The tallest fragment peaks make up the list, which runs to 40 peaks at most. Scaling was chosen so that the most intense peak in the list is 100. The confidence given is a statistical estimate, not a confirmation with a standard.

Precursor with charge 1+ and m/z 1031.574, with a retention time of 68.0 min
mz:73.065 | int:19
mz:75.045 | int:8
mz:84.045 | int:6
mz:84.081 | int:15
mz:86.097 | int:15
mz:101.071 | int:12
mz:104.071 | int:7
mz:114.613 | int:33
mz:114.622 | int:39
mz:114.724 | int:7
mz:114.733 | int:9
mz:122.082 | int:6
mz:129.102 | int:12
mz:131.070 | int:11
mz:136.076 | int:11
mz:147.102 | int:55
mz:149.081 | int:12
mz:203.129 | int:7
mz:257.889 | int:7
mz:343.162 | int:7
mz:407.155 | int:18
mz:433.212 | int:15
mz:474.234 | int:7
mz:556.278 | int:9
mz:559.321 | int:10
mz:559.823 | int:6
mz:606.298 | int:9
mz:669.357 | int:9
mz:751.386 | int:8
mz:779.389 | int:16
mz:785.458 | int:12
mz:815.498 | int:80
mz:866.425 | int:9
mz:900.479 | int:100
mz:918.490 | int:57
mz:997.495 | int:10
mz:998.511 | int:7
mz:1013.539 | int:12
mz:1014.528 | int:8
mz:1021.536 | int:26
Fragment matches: y7 = 815.498, b4 = 474.234, b7 = 785.458, b8 = 900.479, b5-NH3 = 556.278, b6-NH3 = 669.357, precursor-NH3 = 1014.528, imm. E-H2O = 84.045, imm. L/I = 86.097
Best hit: SETRVLVDI - confident
Molecular formula: C44H78N12O16; Theoretical neutral mass: 1030.5659 Da; Bonds covered: 4 of 8; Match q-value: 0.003; Protein match: Squalene monooxygenase (SQLE, Q14534); Protein's organism: Homo sapiens

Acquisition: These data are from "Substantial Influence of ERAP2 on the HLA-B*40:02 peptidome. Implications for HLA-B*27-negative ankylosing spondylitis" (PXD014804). The origin of the sample is Homo sapiens. Conditions of this sample: strain: HMy2.C1R transfected with HLA-B*40:02; material: B lymphoblastoid cells; extract: HLA class I-bound peptides (W6/32 immunoaffinity, acid elution). The analysis was done without digesting the sample with a protease. The peptide ions were fragmented by HCD; the mass spectrometer was Q Exactive.